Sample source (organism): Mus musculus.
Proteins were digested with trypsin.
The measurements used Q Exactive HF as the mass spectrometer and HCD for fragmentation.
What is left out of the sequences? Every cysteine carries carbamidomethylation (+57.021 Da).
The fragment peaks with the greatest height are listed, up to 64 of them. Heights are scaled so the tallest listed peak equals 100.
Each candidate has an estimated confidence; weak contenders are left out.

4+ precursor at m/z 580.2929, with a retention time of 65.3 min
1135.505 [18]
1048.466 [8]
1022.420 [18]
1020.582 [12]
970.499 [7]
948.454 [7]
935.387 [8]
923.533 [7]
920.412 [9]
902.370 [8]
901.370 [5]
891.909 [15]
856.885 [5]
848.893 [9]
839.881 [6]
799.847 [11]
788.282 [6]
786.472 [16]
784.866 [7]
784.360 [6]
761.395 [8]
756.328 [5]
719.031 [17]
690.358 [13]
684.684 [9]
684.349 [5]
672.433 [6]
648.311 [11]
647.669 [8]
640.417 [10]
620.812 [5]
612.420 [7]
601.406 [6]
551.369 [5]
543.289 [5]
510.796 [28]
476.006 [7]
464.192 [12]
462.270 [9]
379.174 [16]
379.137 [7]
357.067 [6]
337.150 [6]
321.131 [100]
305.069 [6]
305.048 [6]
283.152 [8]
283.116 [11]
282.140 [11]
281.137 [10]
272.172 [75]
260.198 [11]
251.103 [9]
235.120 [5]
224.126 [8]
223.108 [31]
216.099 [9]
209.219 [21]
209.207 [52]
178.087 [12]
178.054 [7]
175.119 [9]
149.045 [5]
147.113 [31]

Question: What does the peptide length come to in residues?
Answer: Its length is 19 residues.

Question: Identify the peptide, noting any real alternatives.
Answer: YSQYNERDEIPHNDIALLK
Confidence: almost certain, 99%

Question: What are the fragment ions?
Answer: 147.113 = y1, 223.108 = a2, 251.103 = b2, 260.198 = y2, 462.270 = y8^2, 464.192 = internal PHND, 510.796 = y9^2, 648.311 = internal PHNDIA, 672.433 = y6, 719.031 = y18^3, 786.472 = y7, 923.533 = y8, 970.499 = y16^2, 1020.582 = y9

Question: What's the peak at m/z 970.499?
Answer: The peak at m/z 970.499 is assigned to y16^2, which represents the last 16 residues (YNERDEIPHNDIALLK), charge 2+.

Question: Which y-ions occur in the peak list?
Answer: y1, y2, y6, y7, y8, y9, y16 and y18.

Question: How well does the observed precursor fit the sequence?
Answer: Theory gives m/z 580.2907; the error is then +3.7 ppm.

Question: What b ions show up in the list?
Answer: b2.